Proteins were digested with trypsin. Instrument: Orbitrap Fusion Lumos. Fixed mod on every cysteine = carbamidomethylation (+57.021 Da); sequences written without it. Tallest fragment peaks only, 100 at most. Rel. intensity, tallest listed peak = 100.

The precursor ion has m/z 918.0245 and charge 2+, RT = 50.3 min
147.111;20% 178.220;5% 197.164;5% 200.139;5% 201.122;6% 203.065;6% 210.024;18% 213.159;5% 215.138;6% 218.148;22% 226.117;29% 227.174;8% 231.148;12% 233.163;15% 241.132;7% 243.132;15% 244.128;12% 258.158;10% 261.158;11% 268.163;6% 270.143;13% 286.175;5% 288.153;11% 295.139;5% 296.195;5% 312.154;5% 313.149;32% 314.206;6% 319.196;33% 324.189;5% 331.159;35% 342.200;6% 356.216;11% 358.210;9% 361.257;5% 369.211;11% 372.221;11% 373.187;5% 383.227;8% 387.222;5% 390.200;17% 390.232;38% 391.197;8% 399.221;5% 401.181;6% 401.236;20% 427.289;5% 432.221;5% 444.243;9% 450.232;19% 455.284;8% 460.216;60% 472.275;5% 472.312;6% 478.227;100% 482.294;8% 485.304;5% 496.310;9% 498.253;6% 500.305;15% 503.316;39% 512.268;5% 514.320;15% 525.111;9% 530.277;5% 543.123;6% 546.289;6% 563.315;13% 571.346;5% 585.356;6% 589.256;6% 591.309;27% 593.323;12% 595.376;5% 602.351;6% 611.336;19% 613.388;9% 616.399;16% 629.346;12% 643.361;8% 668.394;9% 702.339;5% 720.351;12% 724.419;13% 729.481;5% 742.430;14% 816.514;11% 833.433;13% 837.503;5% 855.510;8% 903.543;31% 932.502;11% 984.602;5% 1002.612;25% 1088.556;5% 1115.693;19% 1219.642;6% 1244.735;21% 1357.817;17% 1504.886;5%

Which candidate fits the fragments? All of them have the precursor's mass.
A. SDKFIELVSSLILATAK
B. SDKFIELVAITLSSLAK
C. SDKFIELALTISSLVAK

Result: A, SDKFIELVSSLILATAK.

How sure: very strong, 99%
Peak annotations: 147.111 -> y1, 200.139 -> y2-H2O, 201.122 -> y2-NH3, 203.065 -> b2, 213.159 -> LV internal, 215.138 -> IE-CO internal, 218.148 -> y2, 227.174 -> LI internal, 233.163 -> FI-CO internal, 243.132 -> IE internal, 244.128 -> DK internal, 261.158 -> FI internal, 268.163 -> LAT-H2O internal, 270.143 -> SSL-H2O internal, 286.175 -> LAT internal, 288.153 -> SSL internal, 296.195 -> SLI-H2O internal, 313.149 -> b3-H2O, 314.206 -> SLI internal, 319.196 -> y3, 324.189 -> ELV-H2O internal, 331.159 -> b3, 342.200 -> ELV internal, 356.216 -> IEL internal, 372.221 -> y4-H2O, 387.222 -> LVSS internal, 390.200 -> FIE internal, 390.232 -> y4, 391.197 -> DKF internal, 401.236 -> SSLI internal, 427.289 -> SLIL internal, 450.232 -> a4, 455.284 -> IELV internal, 460.216 -> b4-H2O, 478.227 -> b4, 485.304 -> y5-H2O, 503.316 -> y5, 563.315 -> a5, 591.309 -> b5, 616.399 -> y6, 702.339 -> b6-H2O, 720.351 -> b6, 729.481 -> y7, 816.514 -> y8, 833.433 -> b7, 903.543 -> y9, 932.502 -> b8, 984.602 -> y10-H2O, 1002.612 -> y10, 1088.556 -> b10-H2O, 1115.693 -> y11, 1219.642 -> b11, 1244.735 -> y12, 1357.817 -> y13, 1504.886 -> y14